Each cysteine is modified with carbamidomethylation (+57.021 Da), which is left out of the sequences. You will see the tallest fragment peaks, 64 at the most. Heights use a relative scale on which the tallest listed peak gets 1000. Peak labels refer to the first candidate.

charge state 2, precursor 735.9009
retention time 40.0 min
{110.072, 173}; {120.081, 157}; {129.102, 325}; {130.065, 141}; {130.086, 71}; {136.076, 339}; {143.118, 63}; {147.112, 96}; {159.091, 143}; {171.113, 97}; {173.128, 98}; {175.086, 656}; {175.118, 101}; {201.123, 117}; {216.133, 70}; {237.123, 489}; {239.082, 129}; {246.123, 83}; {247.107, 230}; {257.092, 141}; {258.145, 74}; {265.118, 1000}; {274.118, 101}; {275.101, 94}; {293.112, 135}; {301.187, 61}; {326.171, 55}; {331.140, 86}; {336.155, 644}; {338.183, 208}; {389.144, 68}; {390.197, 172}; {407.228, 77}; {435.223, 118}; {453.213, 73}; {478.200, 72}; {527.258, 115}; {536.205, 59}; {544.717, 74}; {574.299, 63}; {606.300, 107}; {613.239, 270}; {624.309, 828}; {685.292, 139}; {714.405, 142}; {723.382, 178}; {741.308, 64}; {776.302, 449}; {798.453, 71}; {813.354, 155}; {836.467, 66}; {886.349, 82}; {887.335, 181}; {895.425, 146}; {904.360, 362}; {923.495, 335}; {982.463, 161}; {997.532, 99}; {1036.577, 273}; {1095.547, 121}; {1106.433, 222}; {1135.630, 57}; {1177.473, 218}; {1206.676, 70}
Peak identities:
ion	m/z
immonium H	110.072
y1-H2O	129.102
y1-NH3	130.086
immonium Y	136.076
int. AV-CO	143.118
y1	147.112
int. AV	171.113
int. IS-CO	173.128
int. IS	201.123
a2	237.123
b2-H2O	247.107
y2-H2O	258.145
b2	265.118
b3	336.155
y4	390.197
a4	407.228
b4	435.223
int. PHGGE	478.200
y5	527.258
y6-H2O	606.300
y6	624.309
y7	723.382
y8	836.467
y9	923.495
y10	1036.577
y12	1206.676
Likeliest peptide: TYAVISIVPHGGEK
Assignment confidence: near certain
Runners-up: none
PTMs: none
Molecular formula: C67H107N17O20
Monoisotopic mass: 1469.7878 Da
Error: -0.4 ppm
Observed mass: 1469.787 Da

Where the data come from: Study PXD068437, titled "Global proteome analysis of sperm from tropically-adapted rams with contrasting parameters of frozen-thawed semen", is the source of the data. The sample material stems from Ovis aries. Proteins were cut into peptides with trypsin. Mass spectrometer: Q Exactive Plus.